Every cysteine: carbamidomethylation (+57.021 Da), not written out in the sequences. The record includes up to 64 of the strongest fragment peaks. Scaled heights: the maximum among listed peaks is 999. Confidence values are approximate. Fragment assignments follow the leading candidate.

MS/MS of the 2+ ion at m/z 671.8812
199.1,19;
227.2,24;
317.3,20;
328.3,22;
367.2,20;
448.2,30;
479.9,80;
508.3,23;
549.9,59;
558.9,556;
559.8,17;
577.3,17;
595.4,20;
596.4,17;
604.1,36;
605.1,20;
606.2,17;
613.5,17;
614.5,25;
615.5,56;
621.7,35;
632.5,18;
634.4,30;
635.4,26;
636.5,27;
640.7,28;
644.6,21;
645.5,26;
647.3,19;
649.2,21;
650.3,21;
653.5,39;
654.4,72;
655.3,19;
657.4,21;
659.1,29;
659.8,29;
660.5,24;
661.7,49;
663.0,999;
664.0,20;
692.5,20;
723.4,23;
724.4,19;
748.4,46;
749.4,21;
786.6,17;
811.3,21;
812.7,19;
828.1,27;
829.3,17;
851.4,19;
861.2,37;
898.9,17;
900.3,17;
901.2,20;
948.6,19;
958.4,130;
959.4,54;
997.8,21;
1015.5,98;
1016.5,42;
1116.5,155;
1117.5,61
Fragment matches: 317.3 is y3, 448.2 is y4, 634.4 is y5, 748.4 is y6, 958.4 is y8, 479.9 is y8^2, 1015.5 is y9, 508.3 is y9^2, 1116.5 is y10, 558.9 is y10^2, 227.2 is b2, 328.3 is b3, 367.2 is b4-H2O, 663.0 is precursor-H2O^2, 749.4 is y6 13C, 959.4 is y8 13C, 1016.5 is y9 13C, 1117.5 is y10 13C
Shortlist:
1. LLTGPLNWMGLK, 0.99
Mods: none
Calculated mass: 1341.7479 Da
Matched intensity: 67%
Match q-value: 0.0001
Observed mass: 1341.748 Da
Residues whose order the peaks leave open: P5-L6, G10-K12

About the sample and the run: The sample was obtained from Magallana gigas. Experimental condition: material: gill mitochondria; extract: phosphoprotein-enriched mitochondrial proteins. The protease used was trypsin. Fragment masses are of low resolution, good to about 0.5 m/z.